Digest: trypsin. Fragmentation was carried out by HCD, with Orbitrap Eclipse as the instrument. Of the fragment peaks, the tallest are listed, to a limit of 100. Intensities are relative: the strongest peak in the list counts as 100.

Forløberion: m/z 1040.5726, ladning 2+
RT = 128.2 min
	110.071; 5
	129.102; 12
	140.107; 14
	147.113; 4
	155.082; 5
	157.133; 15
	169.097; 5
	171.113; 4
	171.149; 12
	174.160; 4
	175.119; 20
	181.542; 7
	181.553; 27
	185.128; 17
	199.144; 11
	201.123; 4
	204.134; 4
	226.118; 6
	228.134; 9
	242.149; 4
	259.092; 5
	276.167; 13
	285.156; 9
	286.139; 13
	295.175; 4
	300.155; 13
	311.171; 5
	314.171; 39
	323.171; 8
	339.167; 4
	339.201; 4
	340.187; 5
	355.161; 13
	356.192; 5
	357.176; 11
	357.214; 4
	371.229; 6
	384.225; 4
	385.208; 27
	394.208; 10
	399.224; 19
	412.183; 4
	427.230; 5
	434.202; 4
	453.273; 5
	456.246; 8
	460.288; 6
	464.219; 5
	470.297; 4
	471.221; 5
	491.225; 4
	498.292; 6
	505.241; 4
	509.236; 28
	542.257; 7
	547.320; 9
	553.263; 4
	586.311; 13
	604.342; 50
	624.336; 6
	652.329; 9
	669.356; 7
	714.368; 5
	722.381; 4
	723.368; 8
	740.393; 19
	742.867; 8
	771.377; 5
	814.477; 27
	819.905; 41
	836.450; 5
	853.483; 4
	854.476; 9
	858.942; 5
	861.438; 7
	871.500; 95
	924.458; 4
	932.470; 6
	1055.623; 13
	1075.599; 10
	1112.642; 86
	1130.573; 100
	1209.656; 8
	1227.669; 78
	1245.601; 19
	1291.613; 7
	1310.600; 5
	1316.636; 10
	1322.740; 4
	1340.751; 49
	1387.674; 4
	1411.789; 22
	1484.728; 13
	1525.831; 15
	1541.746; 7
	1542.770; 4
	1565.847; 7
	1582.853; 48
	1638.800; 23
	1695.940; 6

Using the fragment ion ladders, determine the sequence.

The precursor sits at m/z 1040.5726 with charge 2+, so the neutral mass is 2079.131 Da.

Start at 19.018 (water plus a proton) and follow the y series from the C-terminus:
y1 175.119: +156.101 = R
y2 276.167: +101.048 = T
y 460.288: +184.121 = tentatively A + L/I, order unknown
y 547.320: +87.032 = S
y 604.342: +57.022 = G
y 814.477: +210.135 = tentatively L/I + P, order unknown
y 871.500: +57.023 = G
y 1055.623: +184.123 = tentatively A + L/I, order unknown
y 1112.642: +57.019 = G
y 1227.669: +115.027 = D
y 1340.751: +113.082 = L/I
y 1411.789: +71.038 = A
y 1525.831: +114.042 = N
y 1582.853: +57.022 = G
y 1695.940: +113.087 = L/I
Between the last y ion and the whole peptide (MH+): 384.20 = a stretch that the mass alone does not identify

The b series is read from the N-terminus and starts from a proton (1.007):
b2 199.144: +198.137 = maybe V + V
b3 314.171: +115.027 = D
b4 385.208: +71.037 = A
b5 498.292: +113.084 = L/I
b7 669.356: +171.064 = tentatively G + N, order unknown
b8 740.393: +71.037 = A
b9 853.483: +113.090 = L/I
b 1209.656: +356.173 = a stretch that the mass alone does not identify

So far the sequence reads <198.137>DALGNALDG<184.123>G<210.135>GS<184.121>TR, with masses in place of the unread parts. Leu and Ile weigh the same, so both are written L.

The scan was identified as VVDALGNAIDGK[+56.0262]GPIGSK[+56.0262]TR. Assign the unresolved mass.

198.137: VV, 198.137 by calculation
184.123: K[+56.0262], 184.121 by calculation
210.135: PI, 210.137 by calculation
184.121: K[+56.0262], 184.121 by calculation
Calculated mass 2079.132 Da; observed 2079.131 Da.

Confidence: 90%
Fragment annotation: 155.082: int(GP); 157.133: int(AL-CO); 171.113: int(LG); 171.149: a(2); 175.119: y(1); 185.128: int(AL); 199.144: b(2); 242.149: int(GK[+56.0262]); 276.167: y(2); 285.156: int(LGN); 286.139: int(VDA); 300.155: int(DAL); 314.171: b(3); 339.201: int(K[+56.0262]GP); 356.192: int(ALGN); 357.176: int(DGK[+56.0262]); 357.214: a(4); 385.208: b(4); 399.224: int(VDAL); 460.288: y(3); 470.297: a(5); 498.292: b(5); 547.320: y(4); 604.342: y(5); 652.329: b(7)-NH3; 669.356: b(7); 722.381: b(8)-H2O; 723.368: b(8)-NH3; 740.393: b(8); 814.477: y(7); 836.450: b(9)-NH3; 853.483: b(9); 854.476: y(8)-NH3; 871.500: y(8); 1055.623: y(9); 1112.642: y(10); 1209.656: b(12); 1227.669: y(11); 1322.740: y(12)-H2O; 1340.751: y(12); 1411.789: y(13); 1525.831: y(14); 1582.853: y(15); 1695.940: y(16)